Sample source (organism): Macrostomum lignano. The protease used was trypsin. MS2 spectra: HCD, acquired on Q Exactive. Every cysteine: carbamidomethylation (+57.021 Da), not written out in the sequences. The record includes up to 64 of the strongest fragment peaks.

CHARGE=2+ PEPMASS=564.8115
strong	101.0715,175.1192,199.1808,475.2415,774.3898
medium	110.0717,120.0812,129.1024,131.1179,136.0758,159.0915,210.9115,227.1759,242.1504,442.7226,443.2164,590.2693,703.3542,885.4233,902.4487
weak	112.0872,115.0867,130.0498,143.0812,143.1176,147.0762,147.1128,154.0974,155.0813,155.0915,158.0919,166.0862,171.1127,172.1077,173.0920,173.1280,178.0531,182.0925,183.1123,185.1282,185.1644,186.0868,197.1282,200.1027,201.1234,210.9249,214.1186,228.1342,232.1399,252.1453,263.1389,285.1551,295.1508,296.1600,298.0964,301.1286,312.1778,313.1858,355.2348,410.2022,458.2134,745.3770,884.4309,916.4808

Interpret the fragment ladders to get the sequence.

The precursor at m/z 564.8115, charge 2+, has a neutral mass of 1127.608 Da.

From the C-terminus, the y series, with water plus one proton (19.018) as its origin:
y1 175.1192: +156.1014 = R
y2 312.1778: +137.0586 = H
y3 475.2415: +163.0637 = Y
y4 590.2693: +115.0278 = D
y5 703.3542: +113.0849 = L/I
y6 774.3898: +71.0356 = A
y7 902.4487: +128.0589 = Q
Last y -> MH+ (whole peptide): 226.17 = maybe L/I + L/I

b-ion ladder, read starting at the N-terminus, from a single proton (1.007):
b2 227.1759: +226.1686 = maybe L/I + L/I
b3 355.2348: +128.0589 = Q

The steps fix {226.1686}QALDYHR, where a mass stands for residues that they leave open. Read L as L or I.

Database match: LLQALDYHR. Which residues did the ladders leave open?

LL accounts for the 226.1686 gap (calc. 226.168).
The whole peptide comes to 1127.609 Da, against 1127.608 measured.

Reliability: confident, 99%
Assigned peaks: 101.07 [Q immonium] | 110.07 [H immonium] | 112.09 [R-NH3 immonium] | 136.08 [Y immonium] | 158.09 [y(1)-NH3] | 172.11 [int(QA-CO)] | 175.12 [y(1)] | 185.13 [int(AL)] | 199.18 [a(2)] | 200.10 [int(QA)] | 227.18 [b(2)] | 242.15 [int(LQ)] | 295.15 [y(2)-NH3] | 301.13 [int(YH)] | 312.18 [y(2)] | 313.19 [int(LQA)] | 355.23 [b(3)] | 442.72 [y(7)-H2O(2+)] | 443.22 [y(7)-NH3(2+)] | 458.21 [y(3)-NH3] | 475.24 [y(3)] | 590.27 [y(4)] | 703.35 [y(5)] | 774.39 [y(6)] | 884.43 [y(7)-H2O] | 885.42 [y(7)-NH3] | 902.45 [y(7)]